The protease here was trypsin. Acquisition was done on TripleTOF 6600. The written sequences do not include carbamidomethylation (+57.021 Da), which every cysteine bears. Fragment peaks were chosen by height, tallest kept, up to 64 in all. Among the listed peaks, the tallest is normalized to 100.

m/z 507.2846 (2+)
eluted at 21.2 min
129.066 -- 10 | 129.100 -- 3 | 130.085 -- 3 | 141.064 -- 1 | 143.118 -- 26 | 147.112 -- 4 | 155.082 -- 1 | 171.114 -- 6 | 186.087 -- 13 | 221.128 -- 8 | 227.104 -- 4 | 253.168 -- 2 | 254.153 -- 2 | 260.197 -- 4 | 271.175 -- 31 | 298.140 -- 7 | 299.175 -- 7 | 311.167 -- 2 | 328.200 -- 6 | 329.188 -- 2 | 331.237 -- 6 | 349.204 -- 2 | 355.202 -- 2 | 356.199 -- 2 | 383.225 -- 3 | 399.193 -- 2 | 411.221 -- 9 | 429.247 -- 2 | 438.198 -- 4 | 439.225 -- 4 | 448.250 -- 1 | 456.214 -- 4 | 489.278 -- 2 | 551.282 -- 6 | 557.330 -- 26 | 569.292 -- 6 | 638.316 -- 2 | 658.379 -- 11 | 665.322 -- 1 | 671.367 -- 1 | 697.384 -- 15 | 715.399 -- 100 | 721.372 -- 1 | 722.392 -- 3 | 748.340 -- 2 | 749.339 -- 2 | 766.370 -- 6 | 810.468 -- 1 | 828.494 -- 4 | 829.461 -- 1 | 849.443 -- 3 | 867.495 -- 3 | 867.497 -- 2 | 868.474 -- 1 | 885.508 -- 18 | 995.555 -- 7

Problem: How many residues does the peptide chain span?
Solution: Peptide length = 11 residues.

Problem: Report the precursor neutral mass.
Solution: The calculation (m/z − 1.00728) × 2 returns 1012.555 Da.

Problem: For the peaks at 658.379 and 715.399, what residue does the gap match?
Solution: That is a gap of 57.020, so it matches glycine (G) (residue mass 57.021).

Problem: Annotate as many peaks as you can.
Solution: y1 at 147.112 | y2 at 260.197 | y3 at 331.237 | y5 at 557.330 | y6 at 658.379 | y7 at 715.399 | y8 at 828.494 | y9 at 885.508 | b2 at 129.066 | b3 at 186.087 | b4 at 299.175 | b5 at 356.199 | y1-NH3 at 130.085 | y7-H2O at 697.384 | y7-H2O++ at 349.204 | y8-H2O at 810.468 | y9-H2O at 867.495 | y9-NH3 at 868.474 | b6-H2O at 439.225 | b8-H2O at 665.322 | b10-H2O at 849.443 | a4 at 271.175 | a5 at 328.200 | GI-CO internal at 143.118 | GI internal at 171.114 | PE internal at 227.104 | PEA internal at 298.140

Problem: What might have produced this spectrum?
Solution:
1) GAGIGTPEAIK 0.99

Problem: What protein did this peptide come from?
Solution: Delta-1-pyrroline-5-carboxylate dehydrogenase 12A1, mitochondrial (LOC101490107, A0A1S2YRI8), residues 517 to 527.

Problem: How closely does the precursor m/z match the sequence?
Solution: The mass error is -0.7 ppm, as the calculated m/z is 507.2849.

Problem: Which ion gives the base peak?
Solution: Peak m/z 715.399 -> y7: the last 7 residues (GTPEAIK), charge 1+.

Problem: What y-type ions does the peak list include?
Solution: y1, y2, y3, y5, y6, y7, y8 and y9.